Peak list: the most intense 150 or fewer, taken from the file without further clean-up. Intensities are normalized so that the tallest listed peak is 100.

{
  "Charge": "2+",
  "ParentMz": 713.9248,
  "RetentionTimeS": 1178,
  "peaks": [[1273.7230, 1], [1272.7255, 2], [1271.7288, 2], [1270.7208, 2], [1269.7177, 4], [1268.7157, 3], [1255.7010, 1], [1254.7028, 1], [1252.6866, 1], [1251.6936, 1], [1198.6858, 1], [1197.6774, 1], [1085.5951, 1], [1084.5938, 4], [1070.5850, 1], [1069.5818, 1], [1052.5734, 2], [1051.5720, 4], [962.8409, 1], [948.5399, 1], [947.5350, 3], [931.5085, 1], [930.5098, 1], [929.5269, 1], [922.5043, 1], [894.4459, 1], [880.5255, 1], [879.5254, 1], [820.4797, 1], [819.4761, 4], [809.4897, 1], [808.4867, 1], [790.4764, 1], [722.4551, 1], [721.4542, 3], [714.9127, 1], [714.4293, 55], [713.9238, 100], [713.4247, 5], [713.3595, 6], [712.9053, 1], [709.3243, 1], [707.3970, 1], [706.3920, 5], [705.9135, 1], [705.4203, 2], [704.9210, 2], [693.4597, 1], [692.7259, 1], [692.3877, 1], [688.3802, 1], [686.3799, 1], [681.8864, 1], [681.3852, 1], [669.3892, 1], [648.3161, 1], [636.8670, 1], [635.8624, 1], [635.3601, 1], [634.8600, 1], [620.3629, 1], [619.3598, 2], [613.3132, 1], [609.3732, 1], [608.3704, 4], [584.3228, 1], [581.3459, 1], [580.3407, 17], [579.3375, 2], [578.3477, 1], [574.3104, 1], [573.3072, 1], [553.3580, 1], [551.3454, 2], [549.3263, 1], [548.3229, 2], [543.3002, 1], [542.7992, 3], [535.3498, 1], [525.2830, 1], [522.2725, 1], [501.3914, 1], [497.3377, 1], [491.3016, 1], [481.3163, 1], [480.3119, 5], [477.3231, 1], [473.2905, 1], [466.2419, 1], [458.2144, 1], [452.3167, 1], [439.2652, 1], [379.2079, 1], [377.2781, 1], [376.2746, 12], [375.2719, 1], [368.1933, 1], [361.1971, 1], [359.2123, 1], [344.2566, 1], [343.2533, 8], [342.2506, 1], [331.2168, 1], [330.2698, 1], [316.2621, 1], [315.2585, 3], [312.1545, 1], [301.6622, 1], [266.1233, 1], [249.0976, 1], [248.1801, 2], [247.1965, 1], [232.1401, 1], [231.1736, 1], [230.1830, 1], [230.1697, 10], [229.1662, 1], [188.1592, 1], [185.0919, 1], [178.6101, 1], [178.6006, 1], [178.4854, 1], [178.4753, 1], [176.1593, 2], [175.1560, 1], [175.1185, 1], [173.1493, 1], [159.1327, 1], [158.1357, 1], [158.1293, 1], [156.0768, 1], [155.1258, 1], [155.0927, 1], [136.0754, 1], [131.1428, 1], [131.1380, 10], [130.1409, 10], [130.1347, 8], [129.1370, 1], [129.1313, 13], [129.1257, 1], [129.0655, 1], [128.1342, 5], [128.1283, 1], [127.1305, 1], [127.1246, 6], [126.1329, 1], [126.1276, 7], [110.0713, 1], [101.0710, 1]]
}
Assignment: [TMT6plex]-LHQLSAGDK[TMT6plex] (firm, 99%)
Mods: a TMT 6/10/11-plex tag on the N-terminus and a TMT 6/10/11-plex tag on K9
Calculated monoisotopic mass: 1425.8346 Da
Precursor mass error: +0.3 ppm
Share of listed intensity explained: 80%
Bond coverage: 8 of 8
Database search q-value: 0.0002
Neutral mass: 1425.835 Da
Residues whose order the peaks leave open: none
Assignments: Imm-Q 101.0710; Imm-H 110.0713; tag reporter 126.1276; tag reporter 126.1329; tag reporter 127.1246; tag reporter 127.1305; tag reporter 128.1283; tag reporter 128.1342; int(AG) 129.0655; tag reporter 129.1257; tag reporter 129.1313; tag reporter 129.1370; tag reporter 130.1347; tag reporter 130.1409; tag reporter 131.1380; tag reporter 131.1428; cleaved tag 230.1697; cleaved tag isotope 231.1736; int(HQ) 266.1233; a1 315.2585; a1 isotope 316.2621; b1 343.2533; b1 isotope 344.2566; y1 376.2746; y1 isotope 377.2781; int(HQL) 379.2079; a2 452.3167; int(HQLS) 466.2419; y2-18 473.2905; b2 480.3119; b2 isotope 481.3163; y2 491.3016; y8^2 542.7992; y8^2 isotope 543.3002; y3 548.3229; y3 isotope 549.3263; b3 608.3704; b3 isotope 609.3732; y4 619.3598; y4 isotope 620.3629; y5-18 688.3802; a4 693.4597; precursor-18^2 704.9210; precursor-18^2 isotope 705.4203; y5 706.3920; y5 isotope 707.3970; precursor^2 713.9238; precursor^2 isotope 714.4293; b4 721.4542; b4 isotope 722.4551; b5-18 790.4764; b5 808.4867; b5 isotope 809.4897; y6 819.4761; y6 isotope 820.4797; b6 879.5254; b6 isotope 880.5255; y7-18 929.5269; y7-17 930.5098; y7-17 isotope 931.5085; y7 947.5350; y7 isotope 948.5399; b8 1051.5720; b8 isotope 1052.5734; y8 1084.5938; y8 isotope 1085.5951

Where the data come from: The sample was sourced from Oceanidesulfovibrio marinus. Sample conditions: run type: fraction series; strain: CS1; material: cells. Cleaved with trypsin. These are HCD spectra acquired on Q Exactive Plus.